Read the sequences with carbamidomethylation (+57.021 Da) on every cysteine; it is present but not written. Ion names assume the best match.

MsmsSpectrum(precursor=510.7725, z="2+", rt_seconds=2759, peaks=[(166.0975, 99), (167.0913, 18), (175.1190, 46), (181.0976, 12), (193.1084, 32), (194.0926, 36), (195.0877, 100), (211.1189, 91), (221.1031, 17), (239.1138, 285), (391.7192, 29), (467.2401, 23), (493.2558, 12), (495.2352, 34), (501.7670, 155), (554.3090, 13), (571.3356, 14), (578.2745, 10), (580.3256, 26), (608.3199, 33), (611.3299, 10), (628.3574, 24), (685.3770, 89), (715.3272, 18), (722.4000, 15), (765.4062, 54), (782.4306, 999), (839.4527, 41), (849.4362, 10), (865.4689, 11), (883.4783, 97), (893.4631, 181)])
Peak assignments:
* 175.1190 = y1 +R
* 571.3356 = y4 +PWI
* 628.3574 = y5 +G
* 685.3770 = y6 +G
* 782.4306 = y7 +P
* 391.7192 = y7++
* 883.4783 = y8 +T
* 239.1138 = b2 +HT
* 554.3090 = y4-NH3
* 611.3299 = y5-NH3
* 765.4062 = y7-NH3
* 865.4689 = y8-H2O
* 221.1031 = b2-H2O
* 715.3272 = b7-H2O
* 211.1189 = a2
* 501.7670 = prec-H2O++
* 495.2352 = int PGGPW
* 608.3199 = int PGGPWI
Peptide call: HTPGGPWIR
ID confidence: high
Competing matches: none
Modifications: none
Chemical formula: C47H69N15O11
Calculated monoisotopic mass: 1019.5301 Da
Intensity explained: 77%
Cleavages seen: 6 of 8
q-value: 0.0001
Protein match: Mannose-1-phosphate guanylyltransferase regulatory subunit alpha (GMPPA, Q96IJ6)
Protein positions: 276-284
Taxon: Homo sapiens
Neutral mass: 1019.530 Da

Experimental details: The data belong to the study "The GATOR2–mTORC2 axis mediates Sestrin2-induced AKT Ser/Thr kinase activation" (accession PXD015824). Sampled organism(s): Homo sapiens. Cleaved with trypsin. Spectra were acquired by HCD fragmentation; the instrument was Orbitrap Fusion.